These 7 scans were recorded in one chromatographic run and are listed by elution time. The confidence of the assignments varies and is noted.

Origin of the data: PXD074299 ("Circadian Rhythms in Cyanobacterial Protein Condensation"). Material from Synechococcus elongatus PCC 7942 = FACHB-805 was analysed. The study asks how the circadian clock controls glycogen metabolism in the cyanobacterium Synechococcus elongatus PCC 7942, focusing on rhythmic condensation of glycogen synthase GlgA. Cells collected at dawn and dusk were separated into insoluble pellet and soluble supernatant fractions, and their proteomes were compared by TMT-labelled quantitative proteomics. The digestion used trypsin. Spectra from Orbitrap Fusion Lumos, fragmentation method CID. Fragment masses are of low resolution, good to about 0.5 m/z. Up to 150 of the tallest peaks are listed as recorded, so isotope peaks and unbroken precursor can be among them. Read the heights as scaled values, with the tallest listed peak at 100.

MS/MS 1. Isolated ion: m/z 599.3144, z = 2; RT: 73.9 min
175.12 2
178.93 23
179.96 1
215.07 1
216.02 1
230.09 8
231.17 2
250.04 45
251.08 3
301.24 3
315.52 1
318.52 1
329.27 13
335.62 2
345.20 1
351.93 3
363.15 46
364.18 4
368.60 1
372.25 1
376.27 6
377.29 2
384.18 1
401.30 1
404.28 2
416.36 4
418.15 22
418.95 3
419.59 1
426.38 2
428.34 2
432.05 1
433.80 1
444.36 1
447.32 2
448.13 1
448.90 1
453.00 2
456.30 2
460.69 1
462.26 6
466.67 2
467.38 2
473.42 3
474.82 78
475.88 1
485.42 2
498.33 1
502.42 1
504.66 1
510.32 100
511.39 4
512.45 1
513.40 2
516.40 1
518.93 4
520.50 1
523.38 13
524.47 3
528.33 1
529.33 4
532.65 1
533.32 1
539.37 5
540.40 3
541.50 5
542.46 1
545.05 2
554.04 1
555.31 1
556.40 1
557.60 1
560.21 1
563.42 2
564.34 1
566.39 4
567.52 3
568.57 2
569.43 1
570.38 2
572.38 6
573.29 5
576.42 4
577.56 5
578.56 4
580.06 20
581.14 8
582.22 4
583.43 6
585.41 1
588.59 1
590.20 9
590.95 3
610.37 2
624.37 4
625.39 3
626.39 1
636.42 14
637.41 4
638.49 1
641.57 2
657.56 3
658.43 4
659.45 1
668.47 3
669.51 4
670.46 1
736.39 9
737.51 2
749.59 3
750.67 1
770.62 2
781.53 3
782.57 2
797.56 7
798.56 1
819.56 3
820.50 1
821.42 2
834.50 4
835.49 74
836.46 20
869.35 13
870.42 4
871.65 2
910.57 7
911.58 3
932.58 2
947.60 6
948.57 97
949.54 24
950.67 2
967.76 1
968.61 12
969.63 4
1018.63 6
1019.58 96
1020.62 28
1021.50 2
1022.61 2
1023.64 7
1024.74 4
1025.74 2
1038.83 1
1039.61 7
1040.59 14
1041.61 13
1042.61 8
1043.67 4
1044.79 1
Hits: {"(tmt)-VPM(ox)YVLAC(cam)": "98%"}
Modified residues: a TMT 6/10/11-plex tag on the N-terminus, oxidation on M3 and carbamidomethylation on C8; Elemental formula: C51[13C]4H89N10[15N]O14S2; Monoisotopic mass: 1196.6136 Da; Share of listed intensity explained: 46%; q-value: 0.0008
Matched peaks: 178.93 [y1], 250.04 [y2], 301.24 [a1], 329.27 [b1], 363.15 [y3], 364.18 [y3 M+1], 462.26 [y4], 590.20 [parent-H2O 2+], 736.39 [b4], 737.51 [b4 M+1], 835.49 [b5], 836.46 [b5 M+1], 869.35 [y7], 870.42 [y7 M+1], 948.57 [b6], 949.54 [b6 M+1], 1019.58 [b7], 1020.62 [b7 M+1]

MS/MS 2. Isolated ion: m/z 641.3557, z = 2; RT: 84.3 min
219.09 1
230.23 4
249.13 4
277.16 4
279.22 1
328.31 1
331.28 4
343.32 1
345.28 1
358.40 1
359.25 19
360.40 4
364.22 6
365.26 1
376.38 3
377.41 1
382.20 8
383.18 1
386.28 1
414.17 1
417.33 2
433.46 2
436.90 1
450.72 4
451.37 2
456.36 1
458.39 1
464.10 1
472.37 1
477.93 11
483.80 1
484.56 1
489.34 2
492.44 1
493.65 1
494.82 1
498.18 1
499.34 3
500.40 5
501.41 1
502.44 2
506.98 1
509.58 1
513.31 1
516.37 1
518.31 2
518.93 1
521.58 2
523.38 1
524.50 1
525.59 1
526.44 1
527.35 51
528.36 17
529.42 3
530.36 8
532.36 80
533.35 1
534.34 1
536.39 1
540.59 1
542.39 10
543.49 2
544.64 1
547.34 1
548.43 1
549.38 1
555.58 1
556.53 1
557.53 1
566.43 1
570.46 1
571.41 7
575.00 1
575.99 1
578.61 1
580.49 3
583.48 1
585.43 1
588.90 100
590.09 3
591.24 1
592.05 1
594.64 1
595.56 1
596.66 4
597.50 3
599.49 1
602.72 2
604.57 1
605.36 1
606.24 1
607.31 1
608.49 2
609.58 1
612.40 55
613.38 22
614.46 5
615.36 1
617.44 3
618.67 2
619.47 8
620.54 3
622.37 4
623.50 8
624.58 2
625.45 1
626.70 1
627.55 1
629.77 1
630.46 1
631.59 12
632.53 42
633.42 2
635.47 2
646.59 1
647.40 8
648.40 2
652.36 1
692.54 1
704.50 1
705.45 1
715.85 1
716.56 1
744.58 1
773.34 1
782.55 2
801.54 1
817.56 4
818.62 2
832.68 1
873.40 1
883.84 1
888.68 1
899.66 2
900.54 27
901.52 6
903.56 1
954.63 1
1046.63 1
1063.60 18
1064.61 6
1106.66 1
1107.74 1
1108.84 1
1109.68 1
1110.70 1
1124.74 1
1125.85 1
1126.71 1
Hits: {"(tmt)-GVNFPGVYLS": "80%", "other": "20%"}
Matched peaks: 364.22 [y3-H2O], 365.26 [y3-H2O M+1], 382.20 [y3], 383.18 [y3 M+1], 500.40 [b3], 501.41 [b3 M+1], 617.44 [y6-H2O], 619.47 [a4], 632.53 [parent-H2O 2+], 647.40 [b4], 648.40 [b4 M+1], 900.54 [b7], 901.52 [b7 M+1], 1063.60 [b8], 1064.61 [b8 M+1]

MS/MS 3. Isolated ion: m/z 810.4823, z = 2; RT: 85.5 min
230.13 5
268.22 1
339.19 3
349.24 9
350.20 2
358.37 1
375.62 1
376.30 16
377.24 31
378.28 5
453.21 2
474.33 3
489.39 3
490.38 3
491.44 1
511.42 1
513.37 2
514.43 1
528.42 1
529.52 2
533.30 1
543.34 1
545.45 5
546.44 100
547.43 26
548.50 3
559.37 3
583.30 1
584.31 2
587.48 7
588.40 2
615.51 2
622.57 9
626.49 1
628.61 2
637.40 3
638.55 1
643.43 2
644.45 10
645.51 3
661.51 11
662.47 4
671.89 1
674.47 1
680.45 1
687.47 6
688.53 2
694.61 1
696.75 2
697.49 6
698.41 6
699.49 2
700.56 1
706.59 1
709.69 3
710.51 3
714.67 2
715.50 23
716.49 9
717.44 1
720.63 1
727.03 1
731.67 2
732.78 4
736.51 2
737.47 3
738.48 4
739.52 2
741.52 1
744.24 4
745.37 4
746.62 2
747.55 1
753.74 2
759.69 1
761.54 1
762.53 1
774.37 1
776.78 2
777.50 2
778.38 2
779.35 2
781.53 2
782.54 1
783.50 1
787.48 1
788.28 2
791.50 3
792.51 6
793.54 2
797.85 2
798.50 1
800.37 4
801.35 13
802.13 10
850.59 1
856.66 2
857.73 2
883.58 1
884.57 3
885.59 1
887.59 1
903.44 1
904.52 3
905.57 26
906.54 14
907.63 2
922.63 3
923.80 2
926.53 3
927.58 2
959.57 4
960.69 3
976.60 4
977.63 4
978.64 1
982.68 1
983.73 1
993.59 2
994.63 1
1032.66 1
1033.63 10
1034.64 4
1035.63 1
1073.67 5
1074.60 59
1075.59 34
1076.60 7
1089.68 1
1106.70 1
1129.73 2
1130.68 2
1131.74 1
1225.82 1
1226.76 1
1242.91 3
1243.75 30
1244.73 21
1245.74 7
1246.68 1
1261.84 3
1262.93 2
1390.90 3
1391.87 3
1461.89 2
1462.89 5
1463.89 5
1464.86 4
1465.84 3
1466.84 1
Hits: {"(tmt)-FPIGAPFN(deam)GLK(tmt)": "95%"}
Modified residues: a TMT 6/10/11-plex tag on the N-terminus, deamidation on N8 and a TMT 6/10/11-plex tag on K11; Elemental formula: C73[13C]8H124N14[15N]2O18; Monoisotopic mass: 1618.9489 Da; Share of listed intensity explained: 67%; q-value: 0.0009
Matched peaks: 349.24 [a1], 376.30 [y1], 377.24 [b1], 378.28 [b1 M+1], 474.33 [b2], 489.39 [y2], 546.44 [y3], 547.43 [y3 M+1], 559.37 [a3], 587.48 [b3], 588.40 [b3 M+1], 622.57 [y10 2+], 644.45 [b4], 645.51 [b4 M+1], 661.51 [y4], 662.47 [y4 M+1], 687.47 [a5], 697.49 [b5-H2O], 715.50 [b5], 716.49 [b5 M+1], 791.50 [y5-NH3], 801.35 [parent-H2O 2+], 905.57 [y6], 906.54 [y6 M+1], 976.60 [y7], 1033.63 [y8], 1034.64 [y8 M+1], 1074.60 [b8], 1075.59 [b8 M+1], 1243.75 [y10], 1244.73 [b10], 1245.74 [b10 M+1]

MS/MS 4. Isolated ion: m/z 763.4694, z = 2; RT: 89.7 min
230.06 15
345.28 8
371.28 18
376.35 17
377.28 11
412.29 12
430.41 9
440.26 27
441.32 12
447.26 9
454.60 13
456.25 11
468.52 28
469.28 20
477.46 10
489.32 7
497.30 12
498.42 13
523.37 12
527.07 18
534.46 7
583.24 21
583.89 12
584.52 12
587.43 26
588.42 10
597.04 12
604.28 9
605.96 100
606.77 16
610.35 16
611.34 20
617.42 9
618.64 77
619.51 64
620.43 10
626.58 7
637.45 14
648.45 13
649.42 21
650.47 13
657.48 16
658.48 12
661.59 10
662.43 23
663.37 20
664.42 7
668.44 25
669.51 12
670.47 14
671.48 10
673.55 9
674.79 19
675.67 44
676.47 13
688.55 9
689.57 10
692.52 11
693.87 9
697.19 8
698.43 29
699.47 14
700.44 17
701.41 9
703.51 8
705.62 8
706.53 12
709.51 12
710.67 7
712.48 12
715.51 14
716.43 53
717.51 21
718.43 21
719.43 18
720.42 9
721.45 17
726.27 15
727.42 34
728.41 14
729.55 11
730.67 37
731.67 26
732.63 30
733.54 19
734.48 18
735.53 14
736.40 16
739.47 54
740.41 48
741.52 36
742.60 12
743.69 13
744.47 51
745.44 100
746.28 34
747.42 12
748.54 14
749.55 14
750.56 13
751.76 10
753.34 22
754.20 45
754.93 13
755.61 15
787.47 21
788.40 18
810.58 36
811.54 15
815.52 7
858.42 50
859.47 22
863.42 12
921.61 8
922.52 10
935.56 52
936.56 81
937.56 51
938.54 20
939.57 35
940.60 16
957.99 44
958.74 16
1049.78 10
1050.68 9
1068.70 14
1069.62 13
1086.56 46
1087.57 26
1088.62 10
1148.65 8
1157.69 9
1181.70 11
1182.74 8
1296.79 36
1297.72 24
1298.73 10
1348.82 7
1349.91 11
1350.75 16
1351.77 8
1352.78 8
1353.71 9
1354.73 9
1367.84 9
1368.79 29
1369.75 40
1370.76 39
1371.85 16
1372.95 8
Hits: {"(tmt)-PIFEAAPLIIGR": "99%"}
Modified residues: a TMT 6/10/11-plex tag on the N-terminus; Elemental formula: C70[13C]4H121N16[15N]O17; Monoisotopic mass: 1524.9231 Da; Share of listed intensity explained: 22%; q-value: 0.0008
Matched peaks: 345.28 [y3], 412.29 [a2], 440.26 [b2], 587.43 [b3], 588.42 [b3 M+1], 668.44 [y6], 669.51 [y6 M+1], 698.43 [b4-H2O], 699.47 [b4-H2O M+1], 716.43 [b4], 717.51 [b4 M+1], 739.47 [y7], 754.20 [parent-H2O 2+], 787.47 [b5], 810.58 [y8], 811.54 [y8 M+1], 858.42 [b6], 859.47 [b6 M+1], 922.52 [y9-NH3], 939.57 [y9], 940.60 [y9 M+1], 1068.70 [b8], 1086.56 [y10], 1087.57 [y10 M+1], 1181.70 [b9], 1182.74 [b9 M+1], 1351.77 [b11], 1352.78 [b11 M+1]

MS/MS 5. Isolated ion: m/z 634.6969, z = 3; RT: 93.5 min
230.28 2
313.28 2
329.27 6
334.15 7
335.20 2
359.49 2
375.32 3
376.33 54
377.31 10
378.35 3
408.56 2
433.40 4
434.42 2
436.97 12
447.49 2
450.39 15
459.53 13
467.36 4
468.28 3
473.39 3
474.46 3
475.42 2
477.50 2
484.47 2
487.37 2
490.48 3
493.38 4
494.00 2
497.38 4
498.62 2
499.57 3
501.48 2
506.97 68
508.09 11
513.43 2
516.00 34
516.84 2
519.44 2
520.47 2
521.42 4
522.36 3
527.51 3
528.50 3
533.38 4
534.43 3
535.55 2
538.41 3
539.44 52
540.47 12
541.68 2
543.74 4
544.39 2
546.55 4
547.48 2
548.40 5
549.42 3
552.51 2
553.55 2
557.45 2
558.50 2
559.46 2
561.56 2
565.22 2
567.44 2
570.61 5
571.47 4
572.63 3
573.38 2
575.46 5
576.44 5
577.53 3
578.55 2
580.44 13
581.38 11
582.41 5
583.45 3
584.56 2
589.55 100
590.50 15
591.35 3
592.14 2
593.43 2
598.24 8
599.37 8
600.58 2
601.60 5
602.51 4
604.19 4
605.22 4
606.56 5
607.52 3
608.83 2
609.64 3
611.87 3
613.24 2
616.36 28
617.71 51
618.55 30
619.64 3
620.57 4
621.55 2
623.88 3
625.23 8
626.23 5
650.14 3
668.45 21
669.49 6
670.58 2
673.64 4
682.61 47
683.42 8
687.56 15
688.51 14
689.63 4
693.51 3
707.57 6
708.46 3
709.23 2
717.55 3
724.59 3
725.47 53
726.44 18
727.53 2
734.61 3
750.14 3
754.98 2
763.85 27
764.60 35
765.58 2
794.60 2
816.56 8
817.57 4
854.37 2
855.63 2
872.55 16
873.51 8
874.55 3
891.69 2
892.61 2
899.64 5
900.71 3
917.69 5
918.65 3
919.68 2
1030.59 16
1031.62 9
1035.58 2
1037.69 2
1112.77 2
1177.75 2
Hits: {"(tmt)-VP(ox)QFVTLFGEYK(tmt)": "70%", "other": "30%"}
Matched peaks: 329.27 [b1], 376.33 [y1], 377.31 [y1 M+1], 436.97 [y5 2+], 450.39 [b6-H2O 2+], 459.53 [b6 2+], 506.97 [b7-H2O 2+], 516.00 [b7 2+], 539.44 [y2], 540.47 [y2 M+1], 580.44 [b8-H2O 2+], 589.55 [b8 2+], 617.71 [b9 2+], 668.45 [y3], 669.49 [y3 M+1], 682.61 [b10 2+], 717.55 [b4], 725.47 [y4], 726.44 [y4 M+1], 763.85 [b11 2+], 816.56 [b5], 817.57 [b5 M+1], 872.55 [y5], 873.51 [y5 M+1], 1030.59 [b7], 1031.62 [b7 M+1], 1177.75 [b8]

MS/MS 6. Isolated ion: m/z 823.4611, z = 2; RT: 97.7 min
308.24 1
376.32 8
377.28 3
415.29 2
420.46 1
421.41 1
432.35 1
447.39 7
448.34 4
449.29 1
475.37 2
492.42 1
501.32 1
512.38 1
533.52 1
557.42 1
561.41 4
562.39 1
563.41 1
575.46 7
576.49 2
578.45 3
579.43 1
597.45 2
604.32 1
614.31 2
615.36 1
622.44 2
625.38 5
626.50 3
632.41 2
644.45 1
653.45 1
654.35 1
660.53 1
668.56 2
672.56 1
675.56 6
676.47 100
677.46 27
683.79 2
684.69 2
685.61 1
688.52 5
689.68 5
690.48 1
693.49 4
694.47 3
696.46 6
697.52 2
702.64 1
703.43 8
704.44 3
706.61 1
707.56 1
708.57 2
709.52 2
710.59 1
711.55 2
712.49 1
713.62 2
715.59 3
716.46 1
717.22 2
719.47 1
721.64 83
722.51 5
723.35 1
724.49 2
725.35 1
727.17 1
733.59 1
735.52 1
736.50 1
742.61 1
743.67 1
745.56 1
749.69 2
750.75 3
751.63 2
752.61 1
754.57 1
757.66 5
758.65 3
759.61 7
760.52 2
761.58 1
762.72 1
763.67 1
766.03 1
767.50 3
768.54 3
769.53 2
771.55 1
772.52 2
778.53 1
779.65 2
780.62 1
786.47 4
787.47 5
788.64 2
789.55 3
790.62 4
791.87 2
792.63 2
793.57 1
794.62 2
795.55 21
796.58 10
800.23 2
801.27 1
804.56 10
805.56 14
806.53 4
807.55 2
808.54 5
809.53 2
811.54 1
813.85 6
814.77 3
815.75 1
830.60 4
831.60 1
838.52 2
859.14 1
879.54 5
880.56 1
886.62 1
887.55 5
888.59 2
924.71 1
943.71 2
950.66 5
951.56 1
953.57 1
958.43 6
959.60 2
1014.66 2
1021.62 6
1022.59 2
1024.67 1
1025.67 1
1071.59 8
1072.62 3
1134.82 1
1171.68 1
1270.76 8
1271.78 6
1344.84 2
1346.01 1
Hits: {"GFPPILAAADAM(ox)VK(tmt)": "65%", "GFPPIIAAADAM(ox)VK(tmt)": "35%"}
Matched peaks for the first candidate: 376.32 [y1], 625.38 [b6], 626.50 [b6 M+1], 676.47 [y4-NH3], 677.46 [y4-NH3 M+1], 693.49 [y4], 696.46 [b7], 697.52 [b7 M+1], 721.64 [y12 2+], 767.50 [b8], 808.54 [y5], 809.53 [y5 M+1], 879.54 [y6], 880.56 [y6 M+1], 950.66 [y7], 951.56 [y7 M+1], 1021.62 [y8], 1022.59 [y8 M+1], 1270.76 [b13], 1271.78 [b13 M+1]

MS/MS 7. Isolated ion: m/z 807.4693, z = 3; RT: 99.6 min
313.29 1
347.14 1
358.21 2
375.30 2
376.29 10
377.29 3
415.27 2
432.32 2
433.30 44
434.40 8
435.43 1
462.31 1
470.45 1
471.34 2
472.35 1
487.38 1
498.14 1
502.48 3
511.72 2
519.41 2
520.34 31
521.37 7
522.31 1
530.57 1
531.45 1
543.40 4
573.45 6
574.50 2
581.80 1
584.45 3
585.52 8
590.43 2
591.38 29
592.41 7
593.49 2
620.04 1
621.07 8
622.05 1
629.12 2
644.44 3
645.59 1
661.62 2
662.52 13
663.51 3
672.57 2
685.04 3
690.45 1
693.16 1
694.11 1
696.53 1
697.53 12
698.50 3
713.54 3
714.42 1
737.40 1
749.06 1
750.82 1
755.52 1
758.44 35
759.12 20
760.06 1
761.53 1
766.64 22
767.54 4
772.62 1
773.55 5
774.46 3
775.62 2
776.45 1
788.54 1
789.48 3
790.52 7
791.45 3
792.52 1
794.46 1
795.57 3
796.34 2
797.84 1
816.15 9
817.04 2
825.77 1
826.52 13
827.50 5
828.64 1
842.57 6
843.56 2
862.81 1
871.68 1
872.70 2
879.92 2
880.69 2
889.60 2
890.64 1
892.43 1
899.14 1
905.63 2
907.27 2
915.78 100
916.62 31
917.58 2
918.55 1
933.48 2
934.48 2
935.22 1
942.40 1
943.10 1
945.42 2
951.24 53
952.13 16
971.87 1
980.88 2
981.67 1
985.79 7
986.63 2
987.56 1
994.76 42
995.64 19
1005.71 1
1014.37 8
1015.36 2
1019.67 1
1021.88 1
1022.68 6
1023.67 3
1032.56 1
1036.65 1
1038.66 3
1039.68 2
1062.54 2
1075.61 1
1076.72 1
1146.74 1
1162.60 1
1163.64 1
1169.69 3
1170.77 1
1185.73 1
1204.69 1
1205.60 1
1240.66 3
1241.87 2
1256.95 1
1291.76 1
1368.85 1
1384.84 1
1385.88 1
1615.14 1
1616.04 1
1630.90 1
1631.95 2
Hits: no peptide assigned